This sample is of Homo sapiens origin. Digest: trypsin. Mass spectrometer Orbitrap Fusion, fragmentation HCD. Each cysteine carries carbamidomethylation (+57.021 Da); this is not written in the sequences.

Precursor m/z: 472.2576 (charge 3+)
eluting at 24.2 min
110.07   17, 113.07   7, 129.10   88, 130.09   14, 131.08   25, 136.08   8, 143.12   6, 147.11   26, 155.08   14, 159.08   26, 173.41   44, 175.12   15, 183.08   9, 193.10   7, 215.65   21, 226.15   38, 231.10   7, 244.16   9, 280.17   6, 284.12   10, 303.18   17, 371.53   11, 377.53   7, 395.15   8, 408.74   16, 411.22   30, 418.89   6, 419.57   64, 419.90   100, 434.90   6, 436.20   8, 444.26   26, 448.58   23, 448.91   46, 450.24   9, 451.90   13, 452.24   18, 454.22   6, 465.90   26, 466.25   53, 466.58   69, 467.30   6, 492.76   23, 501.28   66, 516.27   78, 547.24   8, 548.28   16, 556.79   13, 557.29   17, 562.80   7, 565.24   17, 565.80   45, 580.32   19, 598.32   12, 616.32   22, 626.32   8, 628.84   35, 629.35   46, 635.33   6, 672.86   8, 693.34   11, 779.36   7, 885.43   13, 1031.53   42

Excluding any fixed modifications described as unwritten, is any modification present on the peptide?
No modifications to list.

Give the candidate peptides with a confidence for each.
- ASPKPAGLKESSDK (confidence 99%)

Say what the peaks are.
y(1)-H2O 129.10; y(10)²⁺ 516.27; prec-H2O³⁺ 13C 466.58; y(12)³⁺ 419.57; prec-H2O³⁺ 466.25; y(12)²⁺ 13C 629.35; y(10) 1031.53; y(12)²⁺ 628.84; b(2) 159.08; y(1) 147.11; a(2) 131.08; y(13)³⁺ 448.58; y(11)²⁺ 580.32; y(5) 565.24; y(1)-NH3 130.09; y(6) 693.34; y(4) 436.20; y(5)-H2O 547.24; internal PAGLK 467.30